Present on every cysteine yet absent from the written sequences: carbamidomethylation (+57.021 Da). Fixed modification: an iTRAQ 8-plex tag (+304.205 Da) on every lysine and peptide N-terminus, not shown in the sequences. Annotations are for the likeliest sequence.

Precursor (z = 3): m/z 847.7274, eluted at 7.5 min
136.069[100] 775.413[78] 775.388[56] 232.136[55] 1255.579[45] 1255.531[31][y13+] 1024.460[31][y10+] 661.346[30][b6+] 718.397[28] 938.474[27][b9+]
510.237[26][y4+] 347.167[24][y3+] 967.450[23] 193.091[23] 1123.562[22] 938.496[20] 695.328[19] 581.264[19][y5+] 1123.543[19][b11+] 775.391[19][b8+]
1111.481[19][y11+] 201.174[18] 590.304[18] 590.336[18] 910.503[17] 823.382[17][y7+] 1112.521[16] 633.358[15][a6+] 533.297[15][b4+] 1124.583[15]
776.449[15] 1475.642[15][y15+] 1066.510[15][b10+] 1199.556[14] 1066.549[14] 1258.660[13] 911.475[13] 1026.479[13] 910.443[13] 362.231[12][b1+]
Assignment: GGGGGAGGYQGYGSSGGSQNAYDGR
ID confidence: secure, 99%
Monoisotopic mass: 2540.1219 Da
Share of listed intensity explained: 34%
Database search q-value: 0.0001
Order not fixed by the main ion series: G5-A6, G13-S14, G16-S18, Q19-N20, D23-R25

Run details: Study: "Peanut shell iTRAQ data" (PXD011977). Source organism: Arachis hypogaea. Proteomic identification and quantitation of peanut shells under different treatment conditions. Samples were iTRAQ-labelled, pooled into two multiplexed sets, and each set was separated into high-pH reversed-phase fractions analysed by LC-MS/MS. Conditions of this sample: run type: fraction series; material: shell; extract: high-pH reversed-phase peptide fraction; itraq channels: mixed treatment conditions. Protease used: trypsin. The mass spectrometer used for acquisition was TripleTOF 5600.